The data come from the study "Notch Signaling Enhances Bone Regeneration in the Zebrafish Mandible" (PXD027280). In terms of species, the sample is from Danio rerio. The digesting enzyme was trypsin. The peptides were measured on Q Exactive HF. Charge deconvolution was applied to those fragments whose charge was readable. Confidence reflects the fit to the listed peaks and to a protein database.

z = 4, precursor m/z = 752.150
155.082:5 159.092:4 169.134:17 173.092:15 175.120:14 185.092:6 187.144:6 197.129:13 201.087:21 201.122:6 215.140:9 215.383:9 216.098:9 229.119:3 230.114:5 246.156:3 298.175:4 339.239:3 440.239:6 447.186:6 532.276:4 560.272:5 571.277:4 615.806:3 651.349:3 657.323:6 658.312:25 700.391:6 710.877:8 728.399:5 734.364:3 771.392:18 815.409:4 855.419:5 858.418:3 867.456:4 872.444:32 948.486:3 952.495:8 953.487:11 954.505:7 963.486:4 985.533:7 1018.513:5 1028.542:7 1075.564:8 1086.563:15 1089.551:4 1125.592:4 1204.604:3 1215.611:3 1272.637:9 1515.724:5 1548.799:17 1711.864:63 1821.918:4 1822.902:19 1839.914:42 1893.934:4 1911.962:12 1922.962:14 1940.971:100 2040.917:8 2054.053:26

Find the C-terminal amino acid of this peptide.
Arginine (R).

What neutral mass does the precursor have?
In daltons, 3004.571, from (m/z − 1.00728) × 4.

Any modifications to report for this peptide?
Yes. Modification entry: carbamidomethylation on C24.

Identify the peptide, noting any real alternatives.
VPPSFDLPLKPVTVNEGETLTLSC[Carbamidomethyl]HVR, probability 0.99

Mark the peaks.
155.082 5 ?
159.092 4 ?
169.134 17 a2
173.092 15 ?
175.120 14 y1
185.092 6 ?
187.144 6 ?
197.129 13 b2
201.087 21 ?
201.122 6 ?
215.140 9 ?
215.383 9 ?
216.098 9 ?
229.119 3 ?
230.114 5 ?
246.156 3 ?
298.175 4 internal-PVT
339.239 3 internal-PLK
440.239 6 ?
447.186 6 internal-PSFD
532.276 4 ?
560.272 5 internal-PSFDL
571.277 4 y4
615.806 3 ?
651.349 3 ?
657.323 6 internal-PPSFDL
658.312 25 y5
700.391 6 ?
710.877 8 ?
728.399 5 ?
734.364 3 ?
771.392 18 y6
815.409 4 ?
855.419 5 y7-NH3
858.418 3 y15++
867.456 4 ?
872.444 32 y7
948.486 3 ?
952.495 8 ?
953.487 11 ?
954.505 7 ?
963.486 4 ?
985.533 7 y8
1018.513 5 ?
1028.542 7 ?
1075.564 8 ?
1086.563 15 y9
1089.551 4 ?
1125.592 4 y20++
1204.604 3 ?
1215.611 3 y10
1272.637 9 y11
1515.724 5 y13
1548.799 17 ?
1711.864 63 ?
1821.918 4 ?
1822.902 19 ?
1839.914 42 ?
1893.934 4 y17-H2O
1911.962 12 y17
1922.962 14 ?
1940.971 100 ?
2040.917 8 ?
2054.053 26 ?

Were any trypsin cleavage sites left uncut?
None.

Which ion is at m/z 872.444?
m/z 872.444 = y7; the last 7 residues (TLSCHVR), charge 1+.